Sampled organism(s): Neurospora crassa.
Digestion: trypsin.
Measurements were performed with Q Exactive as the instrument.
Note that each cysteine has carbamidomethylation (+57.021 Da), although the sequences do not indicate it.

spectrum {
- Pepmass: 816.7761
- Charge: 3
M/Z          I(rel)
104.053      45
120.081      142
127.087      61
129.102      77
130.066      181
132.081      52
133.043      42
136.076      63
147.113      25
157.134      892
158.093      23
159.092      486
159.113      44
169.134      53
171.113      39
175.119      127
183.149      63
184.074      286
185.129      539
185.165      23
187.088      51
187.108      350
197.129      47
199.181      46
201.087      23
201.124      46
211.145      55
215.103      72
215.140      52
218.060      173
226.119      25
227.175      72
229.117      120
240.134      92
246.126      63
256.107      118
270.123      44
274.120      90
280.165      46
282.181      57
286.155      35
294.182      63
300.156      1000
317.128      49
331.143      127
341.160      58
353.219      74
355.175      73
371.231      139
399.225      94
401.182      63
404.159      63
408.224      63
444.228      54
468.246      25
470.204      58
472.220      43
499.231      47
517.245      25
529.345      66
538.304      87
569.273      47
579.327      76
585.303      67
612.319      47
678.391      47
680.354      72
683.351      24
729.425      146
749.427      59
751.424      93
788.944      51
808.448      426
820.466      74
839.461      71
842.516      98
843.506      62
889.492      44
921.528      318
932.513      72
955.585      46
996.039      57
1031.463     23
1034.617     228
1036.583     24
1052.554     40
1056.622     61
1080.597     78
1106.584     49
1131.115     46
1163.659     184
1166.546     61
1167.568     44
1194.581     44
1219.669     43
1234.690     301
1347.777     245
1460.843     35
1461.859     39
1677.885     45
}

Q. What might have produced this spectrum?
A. AIDVWSVGCILAELLGGRPFFK 0.99

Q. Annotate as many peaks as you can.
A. b3 300.156 | a2 157.134 | b2 185.129 | imm W 159.092 | y7 808.448 | int(SV) 187.108 | y8 921.528 | y11 1234.690 | y12 1347.777 | y9 1034.617 | y10 1163.659 | int(GC) 218.060 | imm F 120.081 | a4 371.231 | int(GCI) 331.143 | int(ID) 229.117 | int(WS-H2O) 256.107 | b4 399.225 | y6 751.424 | int(WS) 274.120 | y4 538.304 | y1-H2O 129.102 | int(DV) 215.103 | int(IL) 227.175 | y17++ 932.513 | y15++ 839.461 | b5 585.303 | int(DVW) 401.182 | int(SVGC) 404.159 | int(WS-CO) 246.126 | y2 294.182 | int(GCIL) 444.228 | int(VGC) 317.128 | int(IL-CO) 199.181 | int(ID-CO) 201.124 | int(SV-CO) 159.113 | imm C(cam) 133.043 | int(LG) 171.113 | int(VW) 286.155 | y1 147.113 | int(AE) 201.087

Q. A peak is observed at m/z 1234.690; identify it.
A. Peak m/z 1234.690 -> y11: the last 11 residues (AELLGGRPFFK), charge 1+.

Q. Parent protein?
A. Mitogen-activated protein kinase (mak-1, Q7RVR1), residues 209 to 230.